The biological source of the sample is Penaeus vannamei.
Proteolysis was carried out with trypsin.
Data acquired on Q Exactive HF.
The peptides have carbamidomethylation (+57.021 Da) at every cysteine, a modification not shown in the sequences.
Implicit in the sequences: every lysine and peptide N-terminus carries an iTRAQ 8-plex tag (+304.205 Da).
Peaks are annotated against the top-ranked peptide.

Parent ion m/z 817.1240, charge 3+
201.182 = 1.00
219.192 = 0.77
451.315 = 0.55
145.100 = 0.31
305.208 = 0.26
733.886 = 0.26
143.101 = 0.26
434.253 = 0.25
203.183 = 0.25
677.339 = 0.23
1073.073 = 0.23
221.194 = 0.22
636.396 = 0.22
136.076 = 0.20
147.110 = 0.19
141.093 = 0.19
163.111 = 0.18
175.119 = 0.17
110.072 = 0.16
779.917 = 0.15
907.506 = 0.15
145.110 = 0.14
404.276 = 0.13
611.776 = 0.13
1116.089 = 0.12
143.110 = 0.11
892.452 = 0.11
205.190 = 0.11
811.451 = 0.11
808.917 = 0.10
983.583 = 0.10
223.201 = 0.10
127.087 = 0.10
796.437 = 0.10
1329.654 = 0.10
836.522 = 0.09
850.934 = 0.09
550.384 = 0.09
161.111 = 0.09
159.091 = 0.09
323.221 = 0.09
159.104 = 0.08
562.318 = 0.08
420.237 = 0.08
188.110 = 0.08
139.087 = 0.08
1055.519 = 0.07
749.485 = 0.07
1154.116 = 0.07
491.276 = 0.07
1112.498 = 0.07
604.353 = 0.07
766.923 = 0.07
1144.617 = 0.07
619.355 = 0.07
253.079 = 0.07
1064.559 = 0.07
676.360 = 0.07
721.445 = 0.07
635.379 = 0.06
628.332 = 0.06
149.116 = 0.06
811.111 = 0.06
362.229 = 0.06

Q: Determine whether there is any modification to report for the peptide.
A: No, nothing to report.

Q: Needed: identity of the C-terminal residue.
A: Lysine, written K.

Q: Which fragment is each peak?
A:
451.32	y1 +K
636.40	y3 +GQ
749.49	y4 +L
836.52	y5 +S
983.58	y6 +F
434.25	b1 +E
562.32	b2 +Q
677.34	b3 +D
619.36	b5^2 +KQ
733.89	b7^2 +ND
850.93	b9^2 +FS
811.11	precursor-H2O^3
811.45	precursor-NH3^3

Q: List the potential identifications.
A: EQDKQNDFSLGQK
Assignment confidence: 99%
Close rivals: -

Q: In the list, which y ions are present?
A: y1, y3, y4, y5 and y6.

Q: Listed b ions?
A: b1, b2, b3, b5, b7 and b9.

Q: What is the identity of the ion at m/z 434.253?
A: The peak at m/z 434.253 comes from b1, that is, the first residue (E), charge 1+.

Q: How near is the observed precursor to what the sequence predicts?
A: That is an error of +5.1 ppm, since the calculated m/z is 817.1198.